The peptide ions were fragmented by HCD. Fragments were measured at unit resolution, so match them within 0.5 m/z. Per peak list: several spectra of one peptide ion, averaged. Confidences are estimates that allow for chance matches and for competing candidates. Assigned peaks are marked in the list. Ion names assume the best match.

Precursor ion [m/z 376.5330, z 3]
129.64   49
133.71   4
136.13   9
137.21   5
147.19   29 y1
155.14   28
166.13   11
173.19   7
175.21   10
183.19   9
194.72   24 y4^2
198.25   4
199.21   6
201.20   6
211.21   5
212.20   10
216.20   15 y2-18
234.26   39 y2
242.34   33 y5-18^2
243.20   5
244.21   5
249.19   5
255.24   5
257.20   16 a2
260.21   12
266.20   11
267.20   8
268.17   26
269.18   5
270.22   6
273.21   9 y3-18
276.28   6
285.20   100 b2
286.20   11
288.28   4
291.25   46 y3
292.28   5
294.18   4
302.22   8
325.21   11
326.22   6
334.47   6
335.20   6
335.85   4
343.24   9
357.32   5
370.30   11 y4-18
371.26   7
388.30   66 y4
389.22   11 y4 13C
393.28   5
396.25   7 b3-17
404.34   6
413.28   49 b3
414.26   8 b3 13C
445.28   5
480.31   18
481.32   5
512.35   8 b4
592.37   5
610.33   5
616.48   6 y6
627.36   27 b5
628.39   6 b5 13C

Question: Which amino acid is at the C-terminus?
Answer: Lysine, i.e. K.

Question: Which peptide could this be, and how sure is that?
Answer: FHQVDIPGSK (near certain, 99%)

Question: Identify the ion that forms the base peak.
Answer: The peak at m/z 285.20 is b2: the first 2 residues (FH), charge 1+.